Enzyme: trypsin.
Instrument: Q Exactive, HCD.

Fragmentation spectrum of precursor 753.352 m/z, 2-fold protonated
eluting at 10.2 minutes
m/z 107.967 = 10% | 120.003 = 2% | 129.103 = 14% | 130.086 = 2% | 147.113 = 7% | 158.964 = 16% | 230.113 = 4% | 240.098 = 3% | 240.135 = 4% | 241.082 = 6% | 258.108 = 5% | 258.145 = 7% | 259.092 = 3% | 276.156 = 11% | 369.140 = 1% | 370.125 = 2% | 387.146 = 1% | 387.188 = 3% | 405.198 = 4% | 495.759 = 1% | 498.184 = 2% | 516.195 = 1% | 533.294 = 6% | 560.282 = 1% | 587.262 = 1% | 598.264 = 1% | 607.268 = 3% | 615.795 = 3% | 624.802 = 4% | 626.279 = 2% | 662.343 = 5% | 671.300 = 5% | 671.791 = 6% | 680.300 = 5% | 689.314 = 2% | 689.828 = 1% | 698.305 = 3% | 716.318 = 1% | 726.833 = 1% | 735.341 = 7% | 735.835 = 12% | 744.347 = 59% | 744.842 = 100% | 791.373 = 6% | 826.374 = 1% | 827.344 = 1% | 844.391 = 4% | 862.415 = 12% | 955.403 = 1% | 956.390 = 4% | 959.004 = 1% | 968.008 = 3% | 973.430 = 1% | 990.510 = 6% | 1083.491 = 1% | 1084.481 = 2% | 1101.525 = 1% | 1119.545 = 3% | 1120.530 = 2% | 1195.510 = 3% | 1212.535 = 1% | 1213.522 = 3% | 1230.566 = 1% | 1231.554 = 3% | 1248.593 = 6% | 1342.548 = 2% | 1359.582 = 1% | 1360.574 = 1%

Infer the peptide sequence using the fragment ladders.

The uncharged mass of the precursor at m/z 753.352 (2+) is 1504.689 Da.

y-ion series, C-terminus onward, starting at 19.018 (water plus a proton):
y1 147.113: +128.095 = K
y2 276.156: +129.043 = E
y3 405.198: +129.042 = E
y4 533.294: +128.096 = K
y5 662.343: +129.049 = E
y6 791.373: +129.030 = E
y7 862.415: +71.042 = A
y8 990.510: +128.095 = K
y9 1119.545: +129.035 = E
y10 1248.593: +129.048 = E
Spacing between the final y ion and MH+: 257.10 = a gap consistent with A + W, or E + Q

b-ion ladder, read starting at the N-terminus, from a single proton (1.007):
b2 258.108: +257.101 = a gap consistent with A + W, or E + Q
b3 387.146: +129.038 = E
b4 516.195: +129.049 = E
b 1101.525: +585.330 = an unassigned stretch
b 1230.566: +129.041 = E
The whole peptide (MH+ - H2O) lies 257.12 above the last b ion, matching a gap consistent with A + W, or E + K, or E + Q

These singly charged ions give only part of the sequence: [257.101 Da]EEKAEEKEEK.

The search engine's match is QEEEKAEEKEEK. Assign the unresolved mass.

257.101 = QE (calculated 257.101)
Peptide mass: 1504.689 Da (calculated).

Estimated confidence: 99%
What each peak is: 147.113 y1, 276.156 y2, 405.198 y3, 533.294 y4, 662.343 y5, 791.373 y6, 862.415 y7, 990.510 y8, 495.759 y8^2, 1119.545 y9, 560.282 y9^2, 1248.593 y10, 624.802 y10^2, 689.314 y11^2, 258.108 b2, 387.146 b3, 516.195 b4, 1101.525 b9, 1230.566 b10, 1359.582 b11, 680.300 b11^2, 129.103 y1-H2O, 130.086 y1-NH3, 258.145 y2-H2O, 387.188 y3-H2O, 844.391 y7-H2O, 1231.554 y10-NH3, 615.795 y10-H2O^2, 240.098 b2-H2O, 241.082 b2-NH3, 369.140 b3-H2O, 370.125 b3-NH3, 498.184 b4-H2O, 626.279 b5-H2O, 698.305 b6-NH3, 826.374 b7-H2O, 827.344 b7-NH3, 955.403 b8-H2O, 956.390 b8-NH3, 1083.491 b9-H2O, 1084.481 b9-NH3, 1212.535 b10-H2O, 1213.522 b10-NH3, 607.268 b10-NH3^2, 1342.548 b11-NH3, 671.300 b11-H2O^2, 671.791 b11-NH3^2, 230.113 a2, 744.347 p-H2O^2, 744.842 p-NH3^2, 259.092 internal EE, 1360.574 b11+i